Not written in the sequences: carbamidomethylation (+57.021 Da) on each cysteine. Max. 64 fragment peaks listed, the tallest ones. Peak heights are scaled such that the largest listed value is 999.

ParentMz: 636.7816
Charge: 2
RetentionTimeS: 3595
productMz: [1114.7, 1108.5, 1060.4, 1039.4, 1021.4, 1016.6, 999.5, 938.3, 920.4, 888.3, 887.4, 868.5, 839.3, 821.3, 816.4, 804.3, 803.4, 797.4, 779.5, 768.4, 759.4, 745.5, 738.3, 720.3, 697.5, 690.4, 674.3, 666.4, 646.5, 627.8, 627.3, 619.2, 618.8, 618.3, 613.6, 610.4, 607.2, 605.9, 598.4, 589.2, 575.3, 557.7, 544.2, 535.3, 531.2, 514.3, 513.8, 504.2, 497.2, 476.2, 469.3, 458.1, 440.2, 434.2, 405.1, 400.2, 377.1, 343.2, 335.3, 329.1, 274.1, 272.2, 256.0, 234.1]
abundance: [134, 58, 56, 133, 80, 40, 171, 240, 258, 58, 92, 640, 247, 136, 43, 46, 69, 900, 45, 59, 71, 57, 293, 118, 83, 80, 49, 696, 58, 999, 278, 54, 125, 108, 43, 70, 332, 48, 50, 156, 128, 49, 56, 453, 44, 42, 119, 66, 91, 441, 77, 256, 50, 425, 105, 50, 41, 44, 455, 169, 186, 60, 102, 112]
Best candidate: GTDMAMMTVTSK
Reliability: 99%
Bond coverage: 9 of 11; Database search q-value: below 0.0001; Species: Prymnesium parvum
Peak assignments: 234.1: y2, 335.3: y3, 434.2: y4, 535.3: y5, 666.4: y6, 797.4: y7, 868.5: y8, 999.5: y9, 1114.7: y10, 557.7: y10++, 274.1: b3, 405.1: b4, 476.2: b5, 607.2: b6, 738.3: b7, 839.3: b8, 938.3: b9, 1039.4: b10, 779.5: y7-H2O, 256.0: b3-H2O, 458.1: b5-H2O, 589.2: b6-H2O, 720.3: b7-H2O, 821.3: b8-H2O, 920.4: b9-H2O, 1021.4: b10-H2O, 1108.5: b11-H2O, 627.8: p-H2O++

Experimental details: The biological source of the sample is Prymnesium parvum. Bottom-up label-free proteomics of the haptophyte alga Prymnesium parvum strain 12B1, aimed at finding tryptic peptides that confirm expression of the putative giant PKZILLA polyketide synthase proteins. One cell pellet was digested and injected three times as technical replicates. Experimental condition: strain: 12B1; material: lyophilized cell pellet; extract: tryptic peptides (urea/SDS lysate). Digestion: trypsin. Instrument: Orbitrap Fusion, CID. Fragments were measured at unit resolution, so match them within 0.5 m/z.